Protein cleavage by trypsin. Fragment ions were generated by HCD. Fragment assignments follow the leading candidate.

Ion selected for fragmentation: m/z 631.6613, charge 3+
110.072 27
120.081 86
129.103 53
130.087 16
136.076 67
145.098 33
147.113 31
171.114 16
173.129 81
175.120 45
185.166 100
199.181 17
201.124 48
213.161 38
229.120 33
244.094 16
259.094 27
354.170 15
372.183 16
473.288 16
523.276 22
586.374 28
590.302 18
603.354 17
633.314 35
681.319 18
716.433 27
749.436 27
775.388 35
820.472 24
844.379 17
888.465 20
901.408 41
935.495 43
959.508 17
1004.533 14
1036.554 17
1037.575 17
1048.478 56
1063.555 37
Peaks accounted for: 110.072: imm H, 129.103: y(1)-H2O, 130.087: y(1)-NH3, 145.098: a(2), 147.113: y(1), 1037.575: y(9)
Rank 1: TAQSPEEILAAHLEQQK (confidence 60%)
Probably mixed in: SIQDAYINAIR/2 at m/z 632.34, with 175.120: y(1), 201.124: b(2), 749.436: y(6), 820.472: y(7), 935.495: y(8), 1063.555: y(9)